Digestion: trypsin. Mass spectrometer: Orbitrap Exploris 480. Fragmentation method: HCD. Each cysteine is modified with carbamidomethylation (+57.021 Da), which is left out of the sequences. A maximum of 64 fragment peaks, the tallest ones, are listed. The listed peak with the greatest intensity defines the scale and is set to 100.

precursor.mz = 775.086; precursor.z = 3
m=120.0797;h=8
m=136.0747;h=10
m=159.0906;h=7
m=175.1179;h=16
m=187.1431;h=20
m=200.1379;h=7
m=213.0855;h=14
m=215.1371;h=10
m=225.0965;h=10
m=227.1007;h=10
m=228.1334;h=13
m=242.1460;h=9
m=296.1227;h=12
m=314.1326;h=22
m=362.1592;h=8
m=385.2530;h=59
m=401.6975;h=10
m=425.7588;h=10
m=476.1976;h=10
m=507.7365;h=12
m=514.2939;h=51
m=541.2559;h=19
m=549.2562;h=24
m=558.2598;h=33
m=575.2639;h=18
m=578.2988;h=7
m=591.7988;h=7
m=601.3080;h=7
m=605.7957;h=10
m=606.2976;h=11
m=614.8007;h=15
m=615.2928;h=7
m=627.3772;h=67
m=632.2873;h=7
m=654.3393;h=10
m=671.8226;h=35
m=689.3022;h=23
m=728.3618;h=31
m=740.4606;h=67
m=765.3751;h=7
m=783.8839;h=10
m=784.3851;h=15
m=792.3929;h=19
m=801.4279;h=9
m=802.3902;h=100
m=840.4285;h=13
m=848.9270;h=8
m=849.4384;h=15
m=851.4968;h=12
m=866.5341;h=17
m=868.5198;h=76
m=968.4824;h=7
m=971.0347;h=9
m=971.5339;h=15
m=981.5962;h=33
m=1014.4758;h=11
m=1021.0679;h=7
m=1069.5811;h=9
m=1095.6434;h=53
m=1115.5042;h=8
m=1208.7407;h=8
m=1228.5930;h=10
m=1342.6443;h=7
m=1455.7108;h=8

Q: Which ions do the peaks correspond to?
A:
* 175.1179 = y1 +R
* 385.2530 = y3 +PL
* 514.2939 = y4 +E
* 627.3772 = y5 +L
* 740.4606 = y6 +L
* 868.5198 = y7 +Q
* 981.5962 = y8 +L
* 1095.6434 = y9 +N
* 1208.7407 = y10 +L
* 225.0965 = b2 +SH
* 362.1592 = b3 +H
* 476.1976 = b4 +N
* 575.2639 = b5 +V
* 632.2873 = b6 +G
* 689.3022 = b7 +G
* 802.3902 = b8 +L
* 401.6975 = b8++
* 1014.4758 = b10 +PD
* 507.7365 = b10++
* 1115.5042 = b11 +T
* 558.2598 = b11++
* 1228.5930 = b12 +L
* 614.8007 = b12++
* 1342.6443 = b13 +N
* 671.8226 = b13++
* 1455.7108 = b14 +L
* 728.3618 = b14++
* 792.3929 = b15++ +Q
* 848.9270 = b16++ +L
* 851.4968 = y7-NH3
* 425.7588 = y7-H2O++
* 784.3851 = b8-H2O
* 549.2562 = b11-H2O++
* 605.7957 = b12-H2O++
* 606.2976 = b12-NH3++
* 783.8839 = b15-NH3++
* 840.4285 = b16-NH3++
* 187.1431 = int(TL-CO)
* 200.1379 = int(LN-CO)
* 213.0855 = int(PD)
* 215.1371 = int(TL)
* 227.1007 = int(EP)
* 228.1334 = int(LN)
* 242.1460 = int(LQ)
* 296.1227 = int(PDT-H2O)
* 314.1326 = int(PDT)
* 541.2559 = int(PDTLN)
* 654.3393 = int(PDTLNL)

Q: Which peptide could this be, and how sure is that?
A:
1) SHHNVGGLPDTLNLQLLEPLR (prob. 0.99)